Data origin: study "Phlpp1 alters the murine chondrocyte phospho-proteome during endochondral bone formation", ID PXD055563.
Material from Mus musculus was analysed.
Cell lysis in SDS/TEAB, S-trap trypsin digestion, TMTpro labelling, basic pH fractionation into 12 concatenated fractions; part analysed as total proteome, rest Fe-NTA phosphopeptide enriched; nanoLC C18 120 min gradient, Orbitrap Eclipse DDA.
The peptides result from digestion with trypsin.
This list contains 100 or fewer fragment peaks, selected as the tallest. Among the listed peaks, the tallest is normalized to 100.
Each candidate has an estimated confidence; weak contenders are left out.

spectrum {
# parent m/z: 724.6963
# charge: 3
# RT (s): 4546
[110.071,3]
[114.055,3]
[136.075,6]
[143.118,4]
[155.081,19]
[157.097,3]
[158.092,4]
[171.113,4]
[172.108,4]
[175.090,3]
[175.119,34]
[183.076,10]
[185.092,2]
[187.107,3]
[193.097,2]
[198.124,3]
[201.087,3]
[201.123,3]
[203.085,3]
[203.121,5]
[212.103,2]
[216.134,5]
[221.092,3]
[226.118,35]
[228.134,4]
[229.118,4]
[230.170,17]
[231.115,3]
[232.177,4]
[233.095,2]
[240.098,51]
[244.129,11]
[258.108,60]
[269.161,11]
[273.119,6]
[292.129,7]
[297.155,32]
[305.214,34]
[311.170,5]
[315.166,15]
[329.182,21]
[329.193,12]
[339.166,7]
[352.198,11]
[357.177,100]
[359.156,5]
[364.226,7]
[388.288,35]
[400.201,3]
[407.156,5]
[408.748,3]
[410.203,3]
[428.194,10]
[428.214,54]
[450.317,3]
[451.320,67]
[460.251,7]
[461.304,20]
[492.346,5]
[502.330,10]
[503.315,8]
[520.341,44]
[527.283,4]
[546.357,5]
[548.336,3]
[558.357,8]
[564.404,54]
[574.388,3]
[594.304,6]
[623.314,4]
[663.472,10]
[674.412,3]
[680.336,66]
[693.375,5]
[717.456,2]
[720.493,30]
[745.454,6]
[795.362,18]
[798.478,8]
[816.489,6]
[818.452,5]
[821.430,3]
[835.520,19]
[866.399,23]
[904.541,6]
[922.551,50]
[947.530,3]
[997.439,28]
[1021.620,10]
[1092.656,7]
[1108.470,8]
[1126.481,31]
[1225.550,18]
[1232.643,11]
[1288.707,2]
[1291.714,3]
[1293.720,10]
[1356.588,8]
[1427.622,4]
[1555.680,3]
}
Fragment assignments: {"y1 +R": 175.119, "y4 +AVD": 460.251, "y5 +Y": 623.314, "y6 +G": 680.336, "y7 +D": 795.362, "y8 +A": 866.399, "y9 +M": 997.439, "y10 +E": 1126.481, "y11 +V": 1225.550, "y12 +M": 1356.588, "y13 +A": 1427.622, "y15 +GA": 1555.680, "b2 +SK[TMTpro]": 520.341, "b4 +PG": 674.412, "b5 +A": 745.454, "b6 +A": 816.489, "b6(2+)": 408.748, "b7 +M": 947.530, "y1-NH3": 158.092, "y2-NH3": 273.119, "y10-H2O": 1108.470, "b2-H2O": 502.330, "b2-NH3": 503.315, "b5-H2O(2+)": 364.226, "b6-H2O": 798.478, "a2": 492.346, "a5": 717.456, "internal PGA": 226.118, "internal GYA": 292.129, "internal PGAA": 297.155, "internal ADGY": 407.156, "internal PGAAM": 428.194, "Y immonium": 136.075, "intact tag": 305.214}
Peptide candidates:
1) SK[TMTpro]PGAAMVEMADGYAVDR: secure
Modifications: a TMTpro tag on K2; Calculated monoisotopic mass: 2171.0676 Da; Precursor error: -0.2 ppm; Bonds covered: 14 of 17; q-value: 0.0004; From protein: Heterogeneous nuclear ribonucleoprotein L (Hnrnpl, Q8R081); Position in protein: 414-431; Precursor neutral mass: 2171.067 Da; Residues the ladder does not order: S1-K2, A15-D17